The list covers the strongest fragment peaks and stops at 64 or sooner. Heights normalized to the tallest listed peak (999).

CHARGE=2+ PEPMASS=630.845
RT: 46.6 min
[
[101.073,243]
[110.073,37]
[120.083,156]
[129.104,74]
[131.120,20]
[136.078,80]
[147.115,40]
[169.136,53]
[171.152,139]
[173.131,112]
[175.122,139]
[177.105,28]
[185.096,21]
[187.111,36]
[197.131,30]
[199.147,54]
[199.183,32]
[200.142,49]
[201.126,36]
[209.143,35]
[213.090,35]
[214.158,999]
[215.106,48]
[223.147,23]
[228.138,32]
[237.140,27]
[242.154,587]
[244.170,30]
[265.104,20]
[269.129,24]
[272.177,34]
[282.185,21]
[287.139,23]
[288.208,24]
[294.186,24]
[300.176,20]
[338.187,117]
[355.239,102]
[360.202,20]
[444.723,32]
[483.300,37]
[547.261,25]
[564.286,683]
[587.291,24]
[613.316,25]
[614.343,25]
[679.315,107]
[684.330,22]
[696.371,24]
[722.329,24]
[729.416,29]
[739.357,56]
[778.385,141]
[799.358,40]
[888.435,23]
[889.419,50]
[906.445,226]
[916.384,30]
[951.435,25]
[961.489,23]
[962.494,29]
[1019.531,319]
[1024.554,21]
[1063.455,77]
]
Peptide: (+57.02)-ALLQVDPEYR
Probability correct: 70%
Precursor neutral mass: 1259.675 Da
Assignments: y1 at 175.122; y2 at 338.187; y4 at 564.286; y5 at 679.315; y6 at 778.385; y7 at 906.445; y8 at 1019.531; b2 at 242.154; b3 at 355.239; b4 at 483.300; y4-NH3 at 547.261; y7-H2O at 888.435; y7-NH3 at 889.419; y7-H2O++ at 444.723; a1 at 101.073; a2 at 214.158; DP-CO internal at 185.096; VD-CO internal at 187.111; QV-CO internal at 200.142; DP internal at 213.090; VD internal at 215.106; QV internal at 228.138; imm Y at 136.078

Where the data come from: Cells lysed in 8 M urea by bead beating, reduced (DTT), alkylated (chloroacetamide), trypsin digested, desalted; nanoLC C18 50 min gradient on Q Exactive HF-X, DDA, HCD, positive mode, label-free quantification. Experimental condition: material: bacterial cells; medium: meat simulation medium; time: exponential growth phase. Protein digestion was performed with trypsin. MS instrument: Q Exactive HF-X | fragmentation: HCD.